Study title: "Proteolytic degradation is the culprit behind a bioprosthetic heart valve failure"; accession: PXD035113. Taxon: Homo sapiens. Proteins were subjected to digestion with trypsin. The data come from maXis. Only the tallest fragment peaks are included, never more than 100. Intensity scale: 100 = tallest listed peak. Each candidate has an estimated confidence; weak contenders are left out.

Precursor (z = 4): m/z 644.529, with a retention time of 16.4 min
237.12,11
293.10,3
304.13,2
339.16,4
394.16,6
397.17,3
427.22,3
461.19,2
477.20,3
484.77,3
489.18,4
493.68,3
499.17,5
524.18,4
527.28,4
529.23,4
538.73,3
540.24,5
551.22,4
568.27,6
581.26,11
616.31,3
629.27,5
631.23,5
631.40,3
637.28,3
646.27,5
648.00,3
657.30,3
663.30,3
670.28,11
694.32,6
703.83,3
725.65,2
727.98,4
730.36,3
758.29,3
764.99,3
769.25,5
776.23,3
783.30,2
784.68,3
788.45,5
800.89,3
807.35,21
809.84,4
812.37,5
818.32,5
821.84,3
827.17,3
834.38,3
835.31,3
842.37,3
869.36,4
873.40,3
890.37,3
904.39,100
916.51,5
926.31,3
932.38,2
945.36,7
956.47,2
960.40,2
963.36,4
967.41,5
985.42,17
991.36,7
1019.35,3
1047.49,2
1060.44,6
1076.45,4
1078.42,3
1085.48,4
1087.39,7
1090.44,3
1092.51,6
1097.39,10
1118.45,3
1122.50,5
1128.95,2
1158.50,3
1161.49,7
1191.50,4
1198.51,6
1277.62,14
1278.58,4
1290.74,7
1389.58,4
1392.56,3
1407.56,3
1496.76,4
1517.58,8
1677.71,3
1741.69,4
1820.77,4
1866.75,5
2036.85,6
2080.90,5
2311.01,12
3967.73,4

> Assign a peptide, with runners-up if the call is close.
TYETTLEK(cam)C(cam)C(cam)AAADPHEC(cam)YAK, probability 85%; another sequence or form, probability 15%

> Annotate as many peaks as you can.
237.12 = a2+ | 394.16 = b3+ | 477.20 = b4-H2O+ | 581.26 = y10++ | 670.28 = y5+ | 727.98 = y18+++ | 807.35 = y6+ | 869.36 = y14++ | 904.39 = y7+ | 1090.44 = y9+ | 1161.49 = y10+ | 1392.56 = y12+ | 1866.75 = y15+ | 2080.90 = y17+ | 2311.01 = y19+

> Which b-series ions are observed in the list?
b3.

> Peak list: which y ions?
y5, y6, y7, y9, y10, y12, y14, y15, y17, y18 and y19.

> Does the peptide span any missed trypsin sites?
No missed sites.

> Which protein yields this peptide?
Albumin (ALB, P02768), residues 376 to 396.